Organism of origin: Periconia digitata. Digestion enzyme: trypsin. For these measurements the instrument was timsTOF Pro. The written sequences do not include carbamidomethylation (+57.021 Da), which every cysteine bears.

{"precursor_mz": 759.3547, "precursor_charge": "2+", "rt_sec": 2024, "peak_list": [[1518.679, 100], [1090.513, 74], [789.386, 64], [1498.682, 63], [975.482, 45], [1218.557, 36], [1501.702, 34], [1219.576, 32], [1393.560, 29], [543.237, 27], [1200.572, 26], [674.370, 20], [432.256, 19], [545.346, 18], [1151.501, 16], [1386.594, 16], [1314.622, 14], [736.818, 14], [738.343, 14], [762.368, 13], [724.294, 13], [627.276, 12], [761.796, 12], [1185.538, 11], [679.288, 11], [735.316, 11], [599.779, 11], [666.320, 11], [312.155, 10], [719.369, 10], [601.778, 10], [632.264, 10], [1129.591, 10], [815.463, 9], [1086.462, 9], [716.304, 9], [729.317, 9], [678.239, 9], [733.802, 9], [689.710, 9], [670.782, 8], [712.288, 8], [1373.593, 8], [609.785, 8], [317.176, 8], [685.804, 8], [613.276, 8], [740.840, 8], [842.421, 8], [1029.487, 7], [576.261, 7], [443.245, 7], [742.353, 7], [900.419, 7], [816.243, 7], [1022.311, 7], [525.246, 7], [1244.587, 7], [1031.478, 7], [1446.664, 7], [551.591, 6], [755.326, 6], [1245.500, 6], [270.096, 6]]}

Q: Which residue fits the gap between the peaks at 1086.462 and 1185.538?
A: The difference is 99.076, which corresponds to valine (V), residue mass 99.068.

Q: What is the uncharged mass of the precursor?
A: Taking the proton mass 1.00728 off the m/z and then multiplying by 2 gives 1516.695 Da.

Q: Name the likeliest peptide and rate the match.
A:
  ADIQDWDELVASR	0.99

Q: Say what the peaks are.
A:
432.26,y(4)
545.35,y(5)
674.37,y(6)
975.48,y(8)
1090.51,y(9)
1218.56,y(10)
609.79,y(10)++
666.32,y(11)++
1446.66,y(12)
543.24,b(5)
729.32,b(6)
1086.46,b(9)
1185.54,b(10)
1200.57,y(10)-H2O
1314.62,y(11)-NH3
712.29,b(6)-NH3

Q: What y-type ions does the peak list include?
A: y4, y5, y6, y8, y9, y10, y11 and y12.

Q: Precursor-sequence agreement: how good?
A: The deviation from the calculated m/z of 759.3652 is -13.8 ppm.

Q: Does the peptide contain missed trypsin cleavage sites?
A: No.

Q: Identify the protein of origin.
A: Retinoic acid induced 16-like protein-domain-containing protein (PDIGIT_LOCUS10431, A0A9W4UJV9), residues 670 to 682.